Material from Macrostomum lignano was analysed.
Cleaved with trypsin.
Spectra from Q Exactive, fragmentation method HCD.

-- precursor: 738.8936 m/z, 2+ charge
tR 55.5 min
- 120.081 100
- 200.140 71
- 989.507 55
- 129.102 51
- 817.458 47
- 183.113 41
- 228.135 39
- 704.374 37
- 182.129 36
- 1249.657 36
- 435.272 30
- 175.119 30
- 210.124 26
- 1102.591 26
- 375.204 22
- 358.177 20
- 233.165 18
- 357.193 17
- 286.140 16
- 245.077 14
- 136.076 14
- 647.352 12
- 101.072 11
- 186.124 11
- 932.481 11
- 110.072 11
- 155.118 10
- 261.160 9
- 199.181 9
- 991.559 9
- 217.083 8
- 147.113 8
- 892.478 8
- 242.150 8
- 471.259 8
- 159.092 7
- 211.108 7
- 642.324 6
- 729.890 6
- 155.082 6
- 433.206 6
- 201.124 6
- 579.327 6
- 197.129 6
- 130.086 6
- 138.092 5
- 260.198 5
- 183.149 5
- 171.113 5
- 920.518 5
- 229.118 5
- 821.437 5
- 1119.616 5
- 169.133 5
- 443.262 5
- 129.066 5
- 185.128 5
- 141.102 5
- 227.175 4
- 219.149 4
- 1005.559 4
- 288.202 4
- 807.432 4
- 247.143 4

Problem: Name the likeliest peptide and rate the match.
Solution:
1. QVFLGDLGPDFLR (confidence 99%)

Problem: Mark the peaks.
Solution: 175.119 is y(1) | 288.202 is y(2) | 435.272 is y(3) | 647.352 is y(5) | 704.374 is y(6) | 817.458 is y(7) | 932.481 is y(8) | 989.507 is y(9) | 1102.591 is y(10) | 1249.657 is y(11) | 228.135 is b(2) | 375.204 is b(3) | 210.124 is b(2)-H2O | 211.108 is b(2)-NH3 | 357.193 is b(3)-H2O | 358.177 is b(3)-NH3 | 471.259 is b(4)-NH3 | 642.324 is b(6)-H2O | 101.072 is a(1) | 200.140 is a(2) | 729.890 is precursor-H2O^2 | 155.082 is int GP | 171.113 is int LG | 201.124 is int DL-CO | 219.149 is int VF-CO | 229.118 is int DL | 233.165 is int FL-CO | 247.143 is int VF | 261.160 is int FL | 286.140 is int LGD | 433.206 is int FLGD | 120.081 is imm(F)

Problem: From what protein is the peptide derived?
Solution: Protein kinase domain-containing protein (A0A1I8I7Q1), residues 1295 to 1307; it is shared, with other genes numbering 2.

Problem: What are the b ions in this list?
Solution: b2 and b3.

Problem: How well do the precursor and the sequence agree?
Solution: Computed m/z 738.8959, giving -3.1 ppm error.